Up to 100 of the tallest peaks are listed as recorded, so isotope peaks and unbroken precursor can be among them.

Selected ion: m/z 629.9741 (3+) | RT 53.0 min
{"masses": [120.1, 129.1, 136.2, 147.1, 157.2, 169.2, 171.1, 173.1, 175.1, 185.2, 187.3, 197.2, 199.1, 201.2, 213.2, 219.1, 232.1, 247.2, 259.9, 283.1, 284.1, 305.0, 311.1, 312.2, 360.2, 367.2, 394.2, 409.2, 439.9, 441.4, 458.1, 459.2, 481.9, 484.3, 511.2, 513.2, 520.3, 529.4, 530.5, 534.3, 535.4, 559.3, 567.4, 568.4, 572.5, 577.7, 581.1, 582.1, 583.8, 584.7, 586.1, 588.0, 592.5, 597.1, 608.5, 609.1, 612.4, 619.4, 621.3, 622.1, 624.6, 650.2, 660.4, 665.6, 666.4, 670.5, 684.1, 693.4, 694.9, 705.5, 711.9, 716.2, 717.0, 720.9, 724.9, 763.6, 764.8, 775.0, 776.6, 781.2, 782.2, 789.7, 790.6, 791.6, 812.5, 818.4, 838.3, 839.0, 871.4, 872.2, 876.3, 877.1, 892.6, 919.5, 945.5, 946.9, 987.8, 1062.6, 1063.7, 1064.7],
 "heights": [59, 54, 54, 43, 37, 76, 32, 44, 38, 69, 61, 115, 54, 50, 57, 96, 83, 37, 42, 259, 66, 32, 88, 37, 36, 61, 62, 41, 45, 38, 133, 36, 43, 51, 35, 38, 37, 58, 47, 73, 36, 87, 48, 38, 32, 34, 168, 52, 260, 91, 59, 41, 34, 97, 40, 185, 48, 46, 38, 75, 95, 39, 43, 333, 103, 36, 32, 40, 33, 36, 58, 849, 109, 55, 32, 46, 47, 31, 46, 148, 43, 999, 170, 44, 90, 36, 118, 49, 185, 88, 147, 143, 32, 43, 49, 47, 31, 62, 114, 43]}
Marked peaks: y1 (175.1) | y2 (232.1) | y5 (529.4) | y8 (812.5) | y11++ (583.8) | y12++ (665.6) | y14++ (789.7) | y15++ (871.4) | y15+++ (581.1) | b2 (311.1) | b4 (559.3) | a2 (283.1) | y4 or b3 (458.1) | y13++ or b12++ (716.2) | immonium Y (136.2)
Suggested sequence: M[Oxidation]YFTYVVRPGEAPEGR 99%
Modified residues: oxidation on M1; Molecular formula: C85H126N22O25S; Theoretical neutral mass: 1886.8985 Da; Matched intensity: 43%; Cleavages seen: 8 of 15; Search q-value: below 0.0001; Measured neutral mass: 1886.900 Da; Stretches of unproven order: F3-T4, V6-R8, P9-E11, A12-E14

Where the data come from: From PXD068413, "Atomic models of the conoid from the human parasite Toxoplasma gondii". The sample was obtained from Toxoplasma gondii. Digestion: trypsin. For these measurements the instrument was Orbitrap Eclipse. Expect fragment mass errors of up to 0.5 m/z.